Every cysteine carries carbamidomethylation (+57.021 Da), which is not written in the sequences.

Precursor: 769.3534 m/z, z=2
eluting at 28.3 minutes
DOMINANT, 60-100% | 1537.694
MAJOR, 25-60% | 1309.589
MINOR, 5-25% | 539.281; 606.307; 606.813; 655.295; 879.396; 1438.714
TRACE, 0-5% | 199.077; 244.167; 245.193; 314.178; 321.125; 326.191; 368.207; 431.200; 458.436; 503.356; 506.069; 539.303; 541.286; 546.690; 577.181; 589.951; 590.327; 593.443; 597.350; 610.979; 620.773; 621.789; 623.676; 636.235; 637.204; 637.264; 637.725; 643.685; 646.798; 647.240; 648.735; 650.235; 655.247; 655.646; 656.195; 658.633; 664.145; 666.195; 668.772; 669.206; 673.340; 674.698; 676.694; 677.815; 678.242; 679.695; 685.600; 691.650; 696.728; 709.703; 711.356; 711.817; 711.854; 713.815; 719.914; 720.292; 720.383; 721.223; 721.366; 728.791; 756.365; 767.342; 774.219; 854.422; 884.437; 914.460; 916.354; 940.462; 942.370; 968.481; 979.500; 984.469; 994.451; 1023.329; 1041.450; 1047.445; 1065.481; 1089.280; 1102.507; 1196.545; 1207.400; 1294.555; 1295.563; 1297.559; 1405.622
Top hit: LDPFADGGKT(ph)PDPK (90%)
Mods: phosphorylation on T10; Molecular formula: C65H101N16O25P; Calculated monoisotopic mass: 1536.6861 Da; Mass error: +4.0 ppm; Backbone bonds with an ion: 6 of 13; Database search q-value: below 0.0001; Protein match: Splicing factor 3B subunit 1 (SF3B1, O75533)
Fragment ions: y2 at 244.167, y5 at 637.264, y8 at 879.396, y9 at 994.451, y10 at 1065.481, y12 at 1309.589, y12++ at 655.295, b12 at 1294.555, y5-H3PO4 at 539.281, y8-H2O++ at 431.200, y10-H2O at 1047.445, y12-H3PO4++ at 606.307, y12-NH3++ at 646.798, b9-NH3 at 884.437, b10-H3PO4 at 984.469, b12-H3PO4 at 1196.545, b12 13C at 1295.563

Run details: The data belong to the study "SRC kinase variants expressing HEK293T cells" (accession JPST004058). The biological source of the sample is Homo sapiens. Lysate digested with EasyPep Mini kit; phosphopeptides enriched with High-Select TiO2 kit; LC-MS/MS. Proteins were cut into peptides with trypsin.